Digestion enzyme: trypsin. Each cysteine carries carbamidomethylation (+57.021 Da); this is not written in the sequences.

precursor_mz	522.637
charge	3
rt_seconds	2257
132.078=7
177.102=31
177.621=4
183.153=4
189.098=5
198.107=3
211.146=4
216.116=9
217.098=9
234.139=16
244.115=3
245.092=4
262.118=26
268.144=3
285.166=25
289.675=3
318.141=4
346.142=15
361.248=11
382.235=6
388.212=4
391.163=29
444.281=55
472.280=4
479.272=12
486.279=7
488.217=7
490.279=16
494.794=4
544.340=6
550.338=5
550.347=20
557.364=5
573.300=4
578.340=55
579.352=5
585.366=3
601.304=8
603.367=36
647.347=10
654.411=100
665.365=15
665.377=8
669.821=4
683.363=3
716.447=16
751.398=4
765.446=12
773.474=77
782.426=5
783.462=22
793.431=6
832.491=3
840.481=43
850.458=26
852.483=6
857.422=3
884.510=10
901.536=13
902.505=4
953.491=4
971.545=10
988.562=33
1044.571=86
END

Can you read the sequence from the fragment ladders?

A precursor at m/z 522.637 with charge 3+ means a neutral mass of 1564.889 Da.

We read the y series from the C-terminus, starting from water plus a proton (19.018):
y? 361.248: +342.230 = an unassigned stretch
y? 490.279: +129.031 = E
y? 603.367: +113.088 = L/I
y? 716.447: +113.080 = L/I
y? 773.474: +57.027 = G
y? 901.536: +128.062 = Q
y? 988.562: +87.026 = S
Last y -> MH+ (whole peptide): 577.33 = an unassigned stretch

Beginning at a proton (1.007), read the b ions from the N-terminus:
b2 285.166: +284.159 = a gap consistent with Q + R
b4 479.272: +194.106 = a gap consistent with P + P
b5 578.340: +99.068 = V
b6 665.377: +87.037 = S
b7 793.431: +128.054 = Q
b8 850.458: +57.027 = G

So far the sequence reads <gap 284.159><gap 194.106>VSQGLLE<gap 342.230>, with masses in place of the unread parts. Each L may be isoleucine.

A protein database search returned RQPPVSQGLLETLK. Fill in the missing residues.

284.159 Da is RQ, whose residues add up to 284.160.
194.106 Da is PP, whose residues add up to 194.106.
342.230 Da is TLK, whose residues add up to 342.227.
Calculated mass 1564.894 Da; observed 1564.889 Da.

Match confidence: near certain
Assignments:
b2-NH3	268.144
b2	285.166
b5++	289.675
y3	361.248
b7-H2O++	388.212
y4-H2O	472.280
b4	479.272
y9-NH3++	486.279
y4	490.279
y9++	494.794
a5	550.347
b5	578.340
y5-H2O	585.366
y5	603.367
b6	665.377
y6	716.447
y7	773.474
b7	793.431
b8	850.458
y8-NH3	884.510
y8	901.536
y9-NH3	971.545
y9	988.562